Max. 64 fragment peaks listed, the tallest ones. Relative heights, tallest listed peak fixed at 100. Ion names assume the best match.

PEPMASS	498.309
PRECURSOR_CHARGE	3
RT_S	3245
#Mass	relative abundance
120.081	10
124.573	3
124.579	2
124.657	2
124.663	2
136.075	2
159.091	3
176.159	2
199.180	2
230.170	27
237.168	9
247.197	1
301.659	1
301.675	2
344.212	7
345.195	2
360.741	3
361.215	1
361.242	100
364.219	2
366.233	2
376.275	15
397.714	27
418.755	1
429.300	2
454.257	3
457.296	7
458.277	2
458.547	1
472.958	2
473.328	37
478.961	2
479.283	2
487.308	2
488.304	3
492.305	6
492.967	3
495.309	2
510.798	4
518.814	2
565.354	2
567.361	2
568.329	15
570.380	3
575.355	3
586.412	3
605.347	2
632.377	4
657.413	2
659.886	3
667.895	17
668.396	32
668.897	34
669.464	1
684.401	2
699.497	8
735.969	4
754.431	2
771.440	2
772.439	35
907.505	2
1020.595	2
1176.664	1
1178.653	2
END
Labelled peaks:
230.170,tag ion
237.168,y2(2+)
344.212,b1
376.275,y1
418.755,y5(2+)
429.300,a2
457.296,b2
473.328,y2
492.305,precursor-18(3+)
518.814,y7(2+)
570.380,b3
575.355,y8(2+)
586.412,y3
657.413,b4
699.497,y4
907.505,b6
1020.595,b7
Ranked matches: {"[+229.1629]-NILSDLLPK[+229.1629], carrying a sodium ion in place of a proton (+21.982 Da) at an undetermined site": "90%"}
From protein: Triosephosphate isomerase (tpiA, A0ABX6NBZ8); Protein positions: 194-202; Protein's organism: Oceanidesulfovibrio marinus; Neutral mass: 1491.905 Da

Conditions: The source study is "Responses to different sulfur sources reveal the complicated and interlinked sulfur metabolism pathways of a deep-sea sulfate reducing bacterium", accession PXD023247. The analysed material came from Oceanidesulfovibrio marinus. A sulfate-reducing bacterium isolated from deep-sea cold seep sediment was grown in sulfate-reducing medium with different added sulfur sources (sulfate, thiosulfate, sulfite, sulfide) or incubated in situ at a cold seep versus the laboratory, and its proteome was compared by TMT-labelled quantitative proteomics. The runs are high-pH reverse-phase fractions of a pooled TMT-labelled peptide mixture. Sample conditions: run type: fraction series; strain: CS1; material: cells. The enzyme used for digestion was trypsin. Acquired on Q Exactive Plus with HCD.